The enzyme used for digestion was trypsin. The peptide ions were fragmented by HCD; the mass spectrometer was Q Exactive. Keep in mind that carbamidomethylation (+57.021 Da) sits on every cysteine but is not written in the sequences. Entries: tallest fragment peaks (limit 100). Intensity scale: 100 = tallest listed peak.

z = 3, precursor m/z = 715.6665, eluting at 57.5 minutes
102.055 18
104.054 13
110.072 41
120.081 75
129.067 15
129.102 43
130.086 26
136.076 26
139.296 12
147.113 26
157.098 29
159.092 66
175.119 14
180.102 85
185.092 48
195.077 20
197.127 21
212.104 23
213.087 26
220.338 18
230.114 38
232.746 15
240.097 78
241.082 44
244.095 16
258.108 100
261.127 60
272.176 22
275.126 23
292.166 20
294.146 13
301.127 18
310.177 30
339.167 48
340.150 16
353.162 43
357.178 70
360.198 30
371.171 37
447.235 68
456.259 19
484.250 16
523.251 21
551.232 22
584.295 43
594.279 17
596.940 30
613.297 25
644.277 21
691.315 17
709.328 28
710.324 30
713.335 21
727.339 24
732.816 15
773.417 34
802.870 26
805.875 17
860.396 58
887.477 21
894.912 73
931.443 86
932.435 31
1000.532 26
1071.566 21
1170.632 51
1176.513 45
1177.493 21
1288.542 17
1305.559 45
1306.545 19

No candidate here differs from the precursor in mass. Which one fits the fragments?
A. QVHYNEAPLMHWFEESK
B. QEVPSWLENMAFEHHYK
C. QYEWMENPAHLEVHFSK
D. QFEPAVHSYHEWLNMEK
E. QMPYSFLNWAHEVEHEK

It is B, QEVPSWLENMAFEHHYK. Looking at matched b and y ions, we get 1 for A, 14 for B, 1 for C, 2 for D and 2 for E.

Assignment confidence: 99%
Peaks accounted for:
  258.108 b2
  931.443 y7
  240.097 b2-H2O
  120.081 Imm-F
  894.912 y14 2+
  357.178 b3
  447.235 y3
  159.092 Imm-W
  860.396 y6
  185.092 int(PS)
  339.167 b3-H2O
  1305.559 y10
  1176.513 y9
  241.082 b2-NH3
  584.295 y4
  353.162 int(PSW-H2O)
  129.102 y1-H2O
  110.072 Imm-H
  230.114 a2
  371.171 int(PSW)
  596.940 y14 3+
  710.324 b6-NH3
  310.177 y2
  157.098 int(PS-CO)
  709.328 b6-H2O
  136.076 Imm-Y
  802.870 y12 2+
  147.113 y1
  130.086 y1-NH3
  613.297 int(PSWLE)
  727.339 b6
  275.126 int(HH)
  551.232 int(FEHH)
  523.251 b5-H2O
  644.277 y10-H2O 2+
  197.127 int(VP)
  713.335 y5
  292.166 y2-H2O
  102.055 Imm-E
  301.127 int(HY)
  1288.542 y10-NH3
  340.150 b3-NH3
  244.095 int(EN)
  104.054 Imm-M